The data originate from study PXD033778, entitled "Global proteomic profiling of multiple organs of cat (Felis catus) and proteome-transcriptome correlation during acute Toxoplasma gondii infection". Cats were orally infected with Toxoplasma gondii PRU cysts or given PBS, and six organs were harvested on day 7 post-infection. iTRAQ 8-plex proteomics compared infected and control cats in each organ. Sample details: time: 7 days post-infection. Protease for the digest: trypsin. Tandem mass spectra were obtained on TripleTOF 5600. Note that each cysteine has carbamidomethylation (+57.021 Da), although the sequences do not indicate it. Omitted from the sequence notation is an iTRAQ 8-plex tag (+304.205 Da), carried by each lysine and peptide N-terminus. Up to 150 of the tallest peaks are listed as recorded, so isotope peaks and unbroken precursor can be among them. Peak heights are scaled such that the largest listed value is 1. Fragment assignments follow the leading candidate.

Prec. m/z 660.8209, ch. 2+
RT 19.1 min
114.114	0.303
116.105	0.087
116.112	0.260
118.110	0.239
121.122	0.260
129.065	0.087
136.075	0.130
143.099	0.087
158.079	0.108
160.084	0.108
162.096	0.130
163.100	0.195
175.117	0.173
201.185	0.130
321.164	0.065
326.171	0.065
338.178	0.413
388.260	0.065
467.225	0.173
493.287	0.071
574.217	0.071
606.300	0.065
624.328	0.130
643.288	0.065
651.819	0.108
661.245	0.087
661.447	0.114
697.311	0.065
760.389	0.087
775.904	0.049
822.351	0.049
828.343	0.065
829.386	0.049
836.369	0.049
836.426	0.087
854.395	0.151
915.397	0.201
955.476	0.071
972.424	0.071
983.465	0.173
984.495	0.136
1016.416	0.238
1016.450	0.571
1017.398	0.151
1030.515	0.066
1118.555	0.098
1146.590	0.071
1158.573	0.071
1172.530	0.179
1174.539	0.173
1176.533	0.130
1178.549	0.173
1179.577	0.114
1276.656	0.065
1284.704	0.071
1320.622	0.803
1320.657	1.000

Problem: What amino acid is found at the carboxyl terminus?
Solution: Arginine (R).

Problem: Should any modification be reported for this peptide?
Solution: No modifications to list.

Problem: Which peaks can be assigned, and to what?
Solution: 114.114 (tag reporter); 116.105 (tag reporter); 116.112 (tag reporter); 118.110 (tag reporter); 121.122 (tag reporter); 136.075 (immonium Y); 175.117 (y1+); 338.178 (y2+); 467.225 (y3+); 493.287 (b2+); 624.328 (b3+); 651.819 (precursor-H2O++); 697.311 (y5+); 828.343 (y6+); 836.426 (b5-H2O+); 915.397 (y7+); 983.465 (b6+); 1320.622 (precursor+)

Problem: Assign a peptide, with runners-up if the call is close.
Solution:
1. TSMTEEYR [99%]